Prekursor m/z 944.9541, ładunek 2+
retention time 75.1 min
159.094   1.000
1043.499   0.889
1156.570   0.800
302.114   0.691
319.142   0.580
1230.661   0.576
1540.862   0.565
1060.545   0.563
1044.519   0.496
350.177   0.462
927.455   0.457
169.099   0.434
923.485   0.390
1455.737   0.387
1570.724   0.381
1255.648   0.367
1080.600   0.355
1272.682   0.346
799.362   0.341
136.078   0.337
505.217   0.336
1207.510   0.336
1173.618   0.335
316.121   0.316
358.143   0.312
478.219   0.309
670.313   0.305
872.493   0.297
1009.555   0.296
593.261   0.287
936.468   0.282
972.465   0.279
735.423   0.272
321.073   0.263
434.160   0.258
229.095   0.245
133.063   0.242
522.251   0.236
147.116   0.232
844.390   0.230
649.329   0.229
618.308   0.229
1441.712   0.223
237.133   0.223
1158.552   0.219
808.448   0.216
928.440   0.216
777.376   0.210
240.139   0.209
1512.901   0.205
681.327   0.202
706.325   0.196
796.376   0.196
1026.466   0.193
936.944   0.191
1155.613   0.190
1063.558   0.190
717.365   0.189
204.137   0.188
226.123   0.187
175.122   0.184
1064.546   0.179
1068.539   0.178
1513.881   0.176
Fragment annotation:
y1	133.063
immonium Y	136.078
immonium W	159.094
b2	237.133
y2-NH3	302.114
y2	319.142
b8-NH3^2	478.219
b9^2	522.251
b6	681.327
b14-NH3^2	777.376
b7	844.390
b8	972.465
b9-NH3	1026.466
b9	1043.499
b10	1156.570
b11	1255.648
b13	1441.712
b14	1570.724
First choice: VHTVEDYQAIVDAEWN
How sure: 99%
Lower-ranked matches: nothing close
Mods: none | Chemical formula: C84H121N21O29 | Calculated monoisotopic mass: 1887.8639 Da | Share of listed intensity explained: 35% | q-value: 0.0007 | Neutral mass: 1887.894 Da | Cleavage: one end was not made by the enzyme | Residues whose order the peaks leave open: V1-H2, T3-D6, D12-A13

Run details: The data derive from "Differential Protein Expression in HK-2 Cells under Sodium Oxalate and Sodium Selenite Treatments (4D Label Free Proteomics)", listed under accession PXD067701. The sample was taken from Homo sapiens. Recorded for this sample: strain: HK-2; material: cells. Proteolysis was carried out with trypsin. Fragment spectra were generated by HCD and measured on Q Exactive.